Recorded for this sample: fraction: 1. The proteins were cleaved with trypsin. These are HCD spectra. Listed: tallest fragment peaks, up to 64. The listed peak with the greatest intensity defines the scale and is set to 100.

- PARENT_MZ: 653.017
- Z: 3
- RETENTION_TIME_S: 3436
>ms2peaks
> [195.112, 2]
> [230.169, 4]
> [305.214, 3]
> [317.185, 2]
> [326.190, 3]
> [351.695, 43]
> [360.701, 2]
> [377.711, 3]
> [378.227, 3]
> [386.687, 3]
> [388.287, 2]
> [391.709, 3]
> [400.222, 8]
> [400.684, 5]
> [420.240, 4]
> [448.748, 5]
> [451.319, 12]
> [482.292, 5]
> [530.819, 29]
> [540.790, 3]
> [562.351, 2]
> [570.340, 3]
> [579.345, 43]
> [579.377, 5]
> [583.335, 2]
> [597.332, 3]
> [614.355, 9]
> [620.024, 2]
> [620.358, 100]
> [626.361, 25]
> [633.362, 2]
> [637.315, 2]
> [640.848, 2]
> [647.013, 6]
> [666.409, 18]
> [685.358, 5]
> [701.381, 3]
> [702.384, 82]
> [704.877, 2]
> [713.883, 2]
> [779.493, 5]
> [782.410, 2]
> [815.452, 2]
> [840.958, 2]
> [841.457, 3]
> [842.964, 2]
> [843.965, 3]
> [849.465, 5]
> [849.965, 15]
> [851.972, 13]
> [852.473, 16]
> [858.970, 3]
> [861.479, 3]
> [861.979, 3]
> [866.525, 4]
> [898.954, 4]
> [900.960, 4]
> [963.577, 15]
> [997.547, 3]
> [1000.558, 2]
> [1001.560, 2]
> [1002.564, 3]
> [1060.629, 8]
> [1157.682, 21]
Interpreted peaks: 451.32 (y1); 579.38 (y2); 666.41 (y3); 779.49 (y4); 866.53 (y5); 963.58 (y6); 482.29 (y6^2); 1060.63 (y7); 530.82 (y7^2); 1157.68 (y8); 579.35 (y8^2); 420.24 (b1); 633.36 (b3); 317.19 (b3^2); 400.68 (b4^2); 562.35 (y2-NH3); 570.34 (y8-H2O^2); 702.38 (b4-H3PO4); 351.70 (b4-H3PO4^2); 400.22 (b5-H3PO4^2); 448.75 (b6-H3PO4^2); 540.79 (b8-H3PO4^2); 597.33 (b9-H3PO4^2); 637.32 (b9-H2O^2); 640.85 (b10-H3PO4^2); 704.88 (b11-H3PO4^2); 620.36 (p-H3PO4^3); 647.01 (p-H2O^3); 195.11 (PP internal); 305.21 (tag ion)
ID: [TMTpro]-DRGS[Phospho]PPPSLSQK[TMTpro] - 99%
Formula: C69[13C]14H140N19[15N]4O28P
Calculated monoisotopic mass: 1956.0327 Da
Bonds covered: 10 of 11
Observed mass: 1956.029 Da